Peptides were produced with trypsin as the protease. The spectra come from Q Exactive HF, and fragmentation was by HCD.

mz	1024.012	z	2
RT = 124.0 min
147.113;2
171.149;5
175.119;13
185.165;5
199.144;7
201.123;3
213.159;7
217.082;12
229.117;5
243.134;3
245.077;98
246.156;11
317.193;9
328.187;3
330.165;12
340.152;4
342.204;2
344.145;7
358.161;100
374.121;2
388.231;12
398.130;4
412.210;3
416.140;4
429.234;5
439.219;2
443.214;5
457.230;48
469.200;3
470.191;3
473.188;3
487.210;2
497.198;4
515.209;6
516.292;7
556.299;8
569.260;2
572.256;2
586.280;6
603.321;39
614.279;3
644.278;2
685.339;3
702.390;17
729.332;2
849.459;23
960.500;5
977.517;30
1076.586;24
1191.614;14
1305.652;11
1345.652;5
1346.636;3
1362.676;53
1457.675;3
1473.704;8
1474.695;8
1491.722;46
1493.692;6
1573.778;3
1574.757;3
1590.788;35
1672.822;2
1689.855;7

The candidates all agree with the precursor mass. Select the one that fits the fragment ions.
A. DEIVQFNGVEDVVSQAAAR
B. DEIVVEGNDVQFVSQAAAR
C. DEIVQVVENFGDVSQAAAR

It is B, DEIVVEGNDVQFVSQAAAR. Ion types: b and y; matched: 13 for A, 21 for B and 13 for C.

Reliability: confident
Assigned peaks: 171.15 -> VV-28 internal, 175.12 -> y1, 185.17 -> IV-28 internal, 199.14 -> VV internal, 201.12 -> VE-28 internal, 213.16 -> IV internal, 217.08 -> a2, 229.12 -> VE internal, 243.13 -> EI internal, 245.08 -> b2, 246.16 -> y2, 317.19 -> y3, 328.19 -> VVE internal, 330.17 -> a3, 340.15 -> b3-18, 342.20 -> EIV internal, 358.16 -> b3, 388.23 -> y4, 416.14 -> EGND internal, 429.23 -> a4, 439.22 -> b4-18, 457.23 -> b4, 516.29 -> y5, 556.30 -> b5, 603.32 -> y6, 685.34 -> b6, 702.39 -> y7, 849.46 -> y8, 960.50 -> y9-17, 977.52 -> y9, 1076.59 -> y10, 1191.61 -> y11, 1305.65 -> y12, 1362.68 -> y13, 1473.70 -> y14-18, 1474.70 -> y14-17, 1491.72 -> y14, 1590.79 -> y15, 1672.82 -> y16-17, 1689.86 -> y16